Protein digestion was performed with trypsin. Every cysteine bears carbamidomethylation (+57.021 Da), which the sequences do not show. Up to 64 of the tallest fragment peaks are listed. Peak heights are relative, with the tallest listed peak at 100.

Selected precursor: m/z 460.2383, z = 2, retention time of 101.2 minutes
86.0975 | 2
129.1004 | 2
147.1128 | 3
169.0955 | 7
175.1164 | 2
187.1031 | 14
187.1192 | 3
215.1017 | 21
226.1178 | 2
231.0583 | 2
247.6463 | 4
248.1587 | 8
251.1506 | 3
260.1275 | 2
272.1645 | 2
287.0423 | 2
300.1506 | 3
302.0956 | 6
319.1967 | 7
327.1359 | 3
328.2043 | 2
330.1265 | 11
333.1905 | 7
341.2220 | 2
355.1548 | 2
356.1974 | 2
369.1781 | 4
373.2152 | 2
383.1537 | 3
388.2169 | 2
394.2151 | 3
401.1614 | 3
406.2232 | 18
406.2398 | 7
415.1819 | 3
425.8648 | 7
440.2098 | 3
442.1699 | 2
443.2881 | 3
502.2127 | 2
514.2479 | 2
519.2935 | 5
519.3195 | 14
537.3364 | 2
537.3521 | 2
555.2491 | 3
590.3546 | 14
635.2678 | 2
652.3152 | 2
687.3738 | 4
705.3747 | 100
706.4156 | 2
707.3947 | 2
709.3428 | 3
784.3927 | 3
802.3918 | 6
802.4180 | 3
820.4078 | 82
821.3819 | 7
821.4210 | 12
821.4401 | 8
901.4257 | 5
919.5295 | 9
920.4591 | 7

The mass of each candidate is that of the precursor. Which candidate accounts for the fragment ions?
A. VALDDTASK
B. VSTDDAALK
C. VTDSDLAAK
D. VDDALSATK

D (VDDALSATK).

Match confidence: 99%
Matched peaks:
m/z 147.1128: y1
m/z 248.1587: y2
m/z 319.1967: y3
m/z 406.2232: y4
m/z 519.3195: y5
m/z 590.3546: y6
m/z 705.3747: y7
m/z 820.4078: y8
m/z 215.1017: b2
m/z 330.1265: b3
m/z 401.1614: b4
m/z 514.2479: b5
m/z 129.1004: y1-H2O
m/z 388.2169: y4-H2O
m/z 251.1506: y5-H2O^2+
m/z 687.3738: y7-H2O
m/z 802.3918: y8-H2O
m/z 383.1537: b4-H2O
m/z 187.1031: a2
m/z 231.0583: int(DD)
m/z 260.1275: int(SAT)
m/z 272.1645: int(ALS)
m/z 300.1506: int(DAL)
m/z 302.0956: int(DDA)
m/z 415.1819: int(DDAL)
m/z 86.0975: immonium L/I
m/z 821.4210: y8 isotope